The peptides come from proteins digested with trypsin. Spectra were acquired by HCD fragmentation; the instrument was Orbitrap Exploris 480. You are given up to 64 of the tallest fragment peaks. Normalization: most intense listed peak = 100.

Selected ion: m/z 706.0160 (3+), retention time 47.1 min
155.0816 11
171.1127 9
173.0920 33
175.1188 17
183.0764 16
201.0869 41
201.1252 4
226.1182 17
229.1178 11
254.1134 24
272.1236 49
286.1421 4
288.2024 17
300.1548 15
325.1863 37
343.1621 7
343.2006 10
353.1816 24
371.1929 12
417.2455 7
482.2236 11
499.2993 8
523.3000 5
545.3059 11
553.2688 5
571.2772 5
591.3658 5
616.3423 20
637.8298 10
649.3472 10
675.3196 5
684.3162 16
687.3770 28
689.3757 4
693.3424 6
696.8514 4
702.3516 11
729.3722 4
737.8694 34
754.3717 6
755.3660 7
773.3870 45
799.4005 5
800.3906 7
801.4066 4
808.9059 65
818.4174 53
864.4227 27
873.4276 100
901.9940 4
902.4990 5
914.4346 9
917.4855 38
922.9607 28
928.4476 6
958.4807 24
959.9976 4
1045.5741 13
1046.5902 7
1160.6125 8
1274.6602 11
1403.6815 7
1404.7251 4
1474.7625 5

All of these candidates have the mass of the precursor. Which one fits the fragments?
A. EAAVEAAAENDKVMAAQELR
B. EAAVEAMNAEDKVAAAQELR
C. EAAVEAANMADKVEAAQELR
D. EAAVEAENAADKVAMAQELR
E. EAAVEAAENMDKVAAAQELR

Option A, EAAVEAAAENDKVMAAQELR.

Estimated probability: 0.99
Marked peaks:
175.1188 → y1 +R
288.2024 → y2 +L
417.2455 → y3 +E
545.3059 → y4 +Q
616.3423 → y5 +A
687.3770 → y6 +A
818.4174 → y7 +M
917.4855 → y8 +V
1045.5741 → y9 +K
523.3000 → y9++
1160.6125 → y10 +D
1274.6602 → y11 +N
637.8298 → y11++
1403.6815 → y12 +E
702.3516 → y12++
737.8694 → y13++ +A
773.3870 → y14++ +A
808.9059 → y15++ +A
873.4276 → y16++ +E
922.9607 → y17++ +V
958.4807 → y18++ +A
201.0869 → b2 +EA
272.1236 → b3 +A
371.1929 → b4 +V
571.2772 → b6 +EA
693.3424 → y12-H2O++
800.3906 → y15-NH3++
864.4227 → y16-H2O++
183.0764 → b2-H2O
254.1134 → b3-H2O
353.1816 → b4-H2O
482.2236 → b5-H2O
173.0920 → a2
171.1127 → int. AV
201.1252 → int. VE-CO
229.1178 → int. VE
300.1548 → int. AVE
343.1621 → int. EAAA